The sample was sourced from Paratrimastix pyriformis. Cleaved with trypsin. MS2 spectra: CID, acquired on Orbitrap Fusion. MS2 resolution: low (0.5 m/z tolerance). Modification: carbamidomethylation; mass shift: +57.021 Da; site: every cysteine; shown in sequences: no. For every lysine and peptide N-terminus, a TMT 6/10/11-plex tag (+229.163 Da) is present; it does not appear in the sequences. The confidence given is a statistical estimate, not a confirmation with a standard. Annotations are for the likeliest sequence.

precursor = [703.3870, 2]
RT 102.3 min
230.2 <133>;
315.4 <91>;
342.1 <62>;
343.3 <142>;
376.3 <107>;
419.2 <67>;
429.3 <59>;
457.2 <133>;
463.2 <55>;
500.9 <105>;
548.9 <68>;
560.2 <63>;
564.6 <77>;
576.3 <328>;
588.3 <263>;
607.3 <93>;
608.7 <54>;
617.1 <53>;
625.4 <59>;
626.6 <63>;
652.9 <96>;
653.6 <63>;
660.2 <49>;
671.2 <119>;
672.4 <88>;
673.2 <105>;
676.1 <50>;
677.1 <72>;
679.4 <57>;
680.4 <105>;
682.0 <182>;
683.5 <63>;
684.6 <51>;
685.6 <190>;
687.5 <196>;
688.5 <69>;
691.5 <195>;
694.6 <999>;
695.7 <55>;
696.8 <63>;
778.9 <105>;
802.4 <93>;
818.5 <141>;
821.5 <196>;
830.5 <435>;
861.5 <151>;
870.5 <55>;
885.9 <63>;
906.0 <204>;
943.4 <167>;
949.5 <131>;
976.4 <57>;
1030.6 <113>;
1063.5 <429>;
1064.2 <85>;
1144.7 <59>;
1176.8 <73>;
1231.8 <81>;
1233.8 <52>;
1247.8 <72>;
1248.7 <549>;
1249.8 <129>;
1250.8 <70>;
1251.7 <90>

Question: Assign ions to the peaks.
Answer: a(1)+ 315.4, b(1)+ 343.3, y(3)+ 376.3, a(2)+ 429.3, b(2)+ 457.2, y(4)+ 463.2, a(3)+ 560.2, y(5)+ 576.3, b(3)+ 588.3, b(4)-H2O+ 683.5, p-H2O++ 694.6, y(7)+ 818.5, b(5)+ 830.5, b(6)+ 943.4, y(8)+ 949.5, b(7)+ 1030.6, y(9)+ 1063.5, b(8)+ 1144.7, b(9)+ 1231.8

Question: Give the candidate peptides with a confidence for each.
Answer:
1) INMLELSNSR [very strong, 99%]

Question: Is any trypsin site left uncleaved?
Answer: Zero missed sites.

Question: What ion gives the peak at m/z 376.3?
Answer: The ion y(3)+ gives the peak at m/z 376.3; it corresponds to the last 3 residues (NSR), charge 1+.

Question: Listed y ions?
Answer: y3, y4, y5, y7, y8 and y9.

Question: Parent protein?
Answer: Uncharacterized protein (PAPYR_8951, A0ABQ8UE93), residues 168 to 177.